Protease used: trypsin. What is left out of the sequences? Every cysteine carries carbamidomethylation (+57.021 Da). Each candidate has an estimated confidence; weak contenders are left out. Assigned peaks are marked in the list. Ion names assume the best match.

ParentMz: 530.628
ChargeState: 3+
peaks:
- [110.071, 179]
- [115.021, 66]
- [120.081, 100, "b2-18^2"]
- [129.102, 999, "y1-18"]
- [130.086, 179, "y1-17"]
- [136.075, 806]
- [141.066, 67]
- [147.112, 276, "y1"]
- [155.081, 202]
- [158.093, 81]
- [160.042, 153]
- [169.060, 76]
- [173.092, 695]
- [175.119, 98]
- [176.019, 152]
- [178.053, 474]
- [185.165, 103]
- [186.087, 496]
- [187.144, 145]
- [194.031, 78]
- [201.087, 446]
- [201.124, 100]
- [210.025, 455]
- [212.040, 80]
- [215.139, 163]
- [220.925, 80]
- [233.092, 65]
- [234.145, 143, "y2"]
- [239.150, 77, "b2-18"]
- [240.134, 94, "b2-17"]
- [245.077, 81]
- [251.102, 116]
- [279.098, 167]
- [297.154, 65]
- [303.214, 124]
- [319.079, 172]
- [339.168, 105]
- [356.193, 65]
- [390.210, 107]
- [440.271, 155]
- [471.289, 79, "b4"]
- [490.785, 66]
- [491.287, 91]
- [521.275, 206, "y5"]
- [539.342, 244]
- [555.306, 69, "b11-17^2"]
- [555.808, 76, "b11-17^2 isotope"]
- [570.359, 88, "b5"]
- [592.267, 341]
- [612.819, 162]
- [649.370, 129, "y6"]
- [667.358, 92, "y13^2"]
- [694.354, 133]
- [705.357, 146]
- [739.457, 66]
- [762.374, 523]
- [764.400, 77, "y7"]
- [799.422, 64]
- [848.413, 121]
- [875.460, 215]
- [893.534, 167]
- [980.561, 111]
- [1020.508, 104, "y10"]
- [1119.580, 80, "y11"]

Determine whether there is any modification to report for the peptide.
No, none.

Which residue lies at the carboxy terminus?
K, that is, lysine.

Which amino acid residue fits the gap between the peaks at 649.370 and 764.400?
Here the gap is 115.030, a match for aspartate (D) with its residue mass of 115.027.

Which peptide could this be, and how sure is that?
- KQTLVANADKGVMSK	0.99

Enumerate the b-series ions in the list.
b4 and b5.